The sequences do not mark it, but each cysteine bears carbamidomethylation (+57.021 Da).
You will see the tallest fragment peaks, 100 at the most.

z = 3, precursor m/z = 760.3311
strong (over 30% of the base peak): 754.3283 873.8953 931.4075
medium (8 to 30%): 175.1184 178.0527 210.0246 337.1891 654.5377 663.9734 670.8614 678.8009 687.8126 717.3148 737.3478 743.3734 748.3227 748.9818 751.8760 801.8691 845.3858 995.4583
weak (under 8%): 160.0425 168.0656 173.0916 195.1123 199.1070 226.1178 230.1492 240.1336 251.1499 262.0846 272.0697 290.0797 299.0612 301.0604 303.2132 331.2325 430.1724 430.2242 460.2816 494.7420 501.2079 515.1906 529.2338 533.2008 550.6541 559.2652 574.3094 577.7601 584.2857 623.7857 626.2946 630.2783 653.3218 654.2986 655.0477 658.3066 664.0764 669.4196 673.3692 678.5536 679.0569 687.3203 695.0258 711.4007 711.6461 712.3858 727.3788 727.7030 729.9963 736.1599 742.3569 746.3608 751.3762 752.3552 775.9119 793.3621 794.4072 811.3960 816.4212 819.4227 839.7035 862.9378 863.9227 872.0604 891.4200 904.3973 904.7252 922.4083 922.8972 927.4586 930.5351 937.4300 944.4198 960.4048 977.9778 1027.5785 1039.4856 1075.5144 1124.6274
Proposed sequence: ECKDGSEVGAEEEADAARAER, probability 99%
Elemental formula: C88H143N29O40S | Precursor error: -2.3 ppm | Intensity explained: 55% | Bonds covered: 14 of 20 | Taxon: Mus musculus | Measured neutral mass: 2277.971 Da
Fragment matches: 175.12 [y1], 673.37 [y6], 337.19 [y6++], 430.22 [y8++], 494.74 [y9++], 559.27 [y10++], 623.79 [y11++], 687.81 [y13++], 737.35 [y14++], 801.87 [y15++], 845.39 [y16++], 873.90 [y17++], 931.41 [y18++], 995.46 [y19++], 663.97 [y19+++], 717.31 [y20+++], 290.08 [b2], 533.20 [b4], 793.36 [y15-NH3++], 922.41 [y18-H2O++], 922.90 [y18-NH3++], 272.07 [b2-H2O], 515.19 [b4-H2O], 262.08 [a2], 754.33 [p-H2O+++]

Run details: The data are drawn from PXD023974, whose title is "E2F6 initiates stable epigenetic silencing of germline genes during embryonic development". The origin of the sample is Mus musculus. Sample details: strain: E14TG2a embryonic stem cells; material: nuclear extract; genotype: 3xHA-E2F6 expressing; treatment: anti-HA immunoprecipitation. Acquisition instrument: Q Exactive Plus.